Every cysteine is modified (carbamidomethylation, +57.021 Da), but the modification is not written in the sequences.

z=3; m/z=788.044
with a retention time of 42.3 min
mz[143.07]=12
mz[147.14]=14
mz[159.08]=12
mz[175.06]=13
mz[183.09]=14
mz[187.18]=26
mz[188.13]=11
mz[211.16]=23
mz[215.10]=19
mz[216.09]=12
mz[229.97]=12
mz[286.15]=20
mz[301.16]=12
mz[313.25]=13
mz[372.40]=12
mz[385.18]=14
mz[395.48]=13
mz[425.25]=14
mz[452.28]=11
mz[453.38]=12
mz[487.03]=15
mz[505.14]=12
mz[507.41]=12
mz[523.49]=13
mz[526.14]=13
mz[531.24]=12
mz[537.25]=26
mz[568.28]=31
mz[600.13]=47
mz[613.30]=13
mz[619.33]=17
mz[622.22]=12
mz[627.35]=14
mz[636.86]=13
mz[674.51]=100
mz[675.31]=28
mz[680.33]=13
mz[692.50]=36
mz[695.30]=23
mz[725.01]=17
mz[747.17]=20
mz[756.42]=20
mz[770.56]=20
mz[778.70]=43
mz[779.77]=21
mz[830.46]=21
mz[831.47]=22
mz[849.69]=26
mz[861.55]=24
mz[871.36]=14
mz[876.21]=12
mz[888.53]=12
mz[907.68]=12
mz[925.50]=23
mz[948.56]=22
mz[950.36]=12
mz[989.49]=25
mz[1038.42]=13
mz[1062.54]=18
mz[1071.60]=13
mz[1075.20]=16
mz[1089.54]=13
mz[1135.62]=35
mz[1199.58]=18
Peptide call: VNSVHPTNVNTPLFM(ox)NEGTM(ox)K
ID confidence: firm, 99%
Mods: oxidation on M15 and oxidation on M20
Formula: C100H160N28O34S2
Share of listed intensity explained: 22%
Source protein: Putative short-chain type dehydrogenase/reductase MSMEG_6031/MSMEI_5872 (MSMEG_6031, A0R518)
Observed mass: 2361.110 Da
Order not fixed by the main ion series: V1-N2, V4-H5, P6-N8, P12-L13, F14-M15, N16-E17, G18-M20
Annotated peaks:
mz[143.07]=12 unknown
mz[147.14]=14 y1+
mz[159.08]=12 unknown
mz[175.06]=13 unknown
mz[183.09]=14 unknown
mz[187.18]=26 unknown
mz[188.13]=11 unknown
mz[211.16]=23 unknown
mz[215.10]=19 unknown
mz[216.09]=12 unknown
mz[229.97]=12 unknown
mz[286.15]=20 unknown
mz[301.16]=12 b3+
mz[313.25]=13 unknown
mz[372.40]=12 unknown
mz[385.18]=14 unknown
mz[395.48]=13 unknown
mz[425.25]=14 b8++
mz[452.28]=11 y4+
mz[453.38]=12 unknown
mz[487.03]=15 unknown
mz[505.14]=12 unknown
mz[507.41]=12 unknown
mz[523.49]=13 unknown
mz[526.14]=13 unknown
mz[531.24]=12 unknown
mz[537.25]=26 b5+
mz[568.28]=31 unknown
mz[600.13]=47 y10++
mz[613.30]=13 unknown
mz[619.33]=17 unknown
mz[622.22]=12 unknown
mz[627.35]=14 unknown
mz[636.86]=13 unknown
mz[674.51]=100 unknown
mz[675.31]=28 unknown
mz[680.33]=13 unknown
mz[692.50]=36 unknown
mz[695.30]=23 y6+
mz[725.01]=17 unknown
mz[747.17]=20 unknown
mz[756.42]=20 unknown
mz[770.56]=20 unknown
mz[778.70]=43 unknown
mz[779.77]=21 unknown
mz[830.46]=21 unknown
mz[831.47]=22 b8-H2O+
mz[849.69]=26 unknown
mz[861.55]=24 unknown
mz[871.36]=14 unknown
mz[876.21]=12 unknown
mz[888.53]=12 unknown
mz[907.68]=12 unknown
mz[925.50]=23 unknown
mz[948.56]=22 b9+
mz[950.36]=12 unknown
mz[989.49]=25 y8+
mz[1038.42]=13 unknown
mz[1062.54]=18 b10+
mz[1071.60]=13 unknown
mz[1075.20]=16 y19++
mz[1089.54]=13 unknown
mz[1135.62]=35 unknown
mz[1199.58]=18 y10+

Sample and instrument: The origin of the sample is Mycolicibacterium smegmatis. Experimental condition: material: whole cells; medium: Middlebrook 7H9; time: mid-exponential phase (OD600 0.8); genotype: nagA deletion mutant. Cleavage enzyme: trypsin. The data come from Orbitrap Fusion. The fragment scans are low resolution (about ±0.5 m/z).